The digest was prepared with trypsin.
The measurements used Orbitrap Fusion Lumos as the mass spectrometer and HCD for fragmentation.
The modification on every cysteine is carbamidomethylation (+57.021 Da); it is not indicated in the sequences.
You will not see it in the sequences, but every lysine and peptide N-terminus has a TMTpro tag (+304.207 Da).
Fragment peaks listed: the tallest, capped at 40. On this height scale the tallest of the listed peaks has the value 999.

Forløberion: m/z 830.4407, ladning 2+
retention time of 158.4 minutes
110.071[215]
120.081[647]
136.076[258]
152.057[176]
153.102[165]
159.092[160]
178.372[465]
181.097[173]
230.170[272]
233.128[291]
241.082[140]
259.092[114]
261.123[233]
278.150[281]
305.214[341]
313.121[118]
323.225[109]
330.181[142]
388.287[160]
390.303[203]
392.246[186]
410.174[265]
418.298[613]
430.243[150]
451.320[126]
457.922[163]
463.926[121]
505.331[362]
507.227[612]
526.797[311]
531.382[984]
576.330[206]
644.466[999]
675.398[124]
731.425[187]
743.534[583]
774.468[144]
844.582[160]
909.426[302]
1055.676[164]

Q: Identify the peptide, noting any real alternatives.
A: ILIVTQT[+79.9663]PPYM (confidence 0.99)

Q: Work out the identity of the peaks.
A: 644.466 = b3 | 531.382 = b2 | 418.298 = b1 | 507.227 = y4 | 743.534 = b4 | 305.214 = whole tag | 233.128 = int PY-28 | 410.174 = y3 | 136.076 = imm(Y) | 261.123 = int PY | 390.303 = a1 | 1055.676 = b7-98 | 844.582 = b5 | 313.121 = y2